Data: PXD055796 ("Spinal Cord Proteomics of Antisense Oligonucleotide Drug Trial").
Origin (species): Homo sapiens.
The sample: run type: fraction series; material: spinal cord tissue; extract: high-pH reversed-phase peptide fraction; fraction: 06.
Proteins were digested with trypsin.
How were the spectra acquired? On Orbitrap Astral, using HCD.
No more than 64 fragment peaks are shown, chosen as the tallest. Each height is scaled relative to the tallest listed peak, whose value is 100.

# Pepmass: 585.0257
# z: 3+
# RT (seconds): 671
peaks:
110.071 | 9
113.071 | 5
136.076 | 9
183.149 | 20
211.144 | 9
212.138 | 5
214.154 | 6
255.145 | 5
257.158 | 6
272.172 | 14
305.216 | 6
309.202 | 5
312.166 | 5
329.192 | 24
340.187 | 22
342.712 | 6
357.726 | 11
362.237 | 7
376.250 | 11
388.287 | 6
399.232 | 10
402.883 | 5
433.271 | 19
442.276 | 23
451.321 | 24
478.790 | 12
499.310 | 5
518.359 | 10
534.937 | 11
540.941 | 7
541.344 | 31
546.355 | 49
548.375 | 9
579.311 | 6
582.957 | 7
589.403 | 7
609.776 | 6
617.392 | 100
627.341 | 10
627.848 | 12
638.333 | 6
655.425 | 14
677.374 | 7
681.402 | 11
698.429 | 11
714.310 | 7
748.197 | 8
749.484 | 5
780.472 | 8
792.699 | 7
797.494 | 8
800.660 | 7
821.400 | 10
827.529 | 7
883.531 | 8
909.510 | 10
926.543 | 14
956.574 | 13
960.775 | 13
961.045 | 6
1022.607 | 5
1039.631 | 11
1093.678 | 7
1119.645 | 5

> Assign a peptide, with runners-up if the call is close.
(tmtpro)-AGLAPLEVR(cit)VLGPR
Match confidence: 90%

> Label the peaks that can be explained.
183.149 → internal PL-CO
211.144 → internal PL
255.145 → y2-NH3
257.158 → internal VR(cit)
272.172 → y2
305.216 → cleaved tag
312.166 → y3-NH3
329.192 → y3
340.187 → internal PLE
376.250 → b1
433.271 → b2
442.276 → y4
518.359 → a3
541.344 → y5
546.355 → b3
617.392 → b4
681.402 → y6-NH3
698.429 → y6
780.472 → y7-NH3
797.494 → y7
827.529 → b6
909.510 → y8-NH3
926.543 → y8
956.574 → b7
1022.607 → y9-NH3
1039.631 → y9
1119.645 → y10-NH3

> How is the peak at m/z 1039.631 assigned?
What appears at m/z 1039.631 is y9, namely the last 9 residues (LEVRVLGPR), charge 1+.

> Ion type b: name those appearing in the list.
b1, b2, b3, b4, b6 and b7.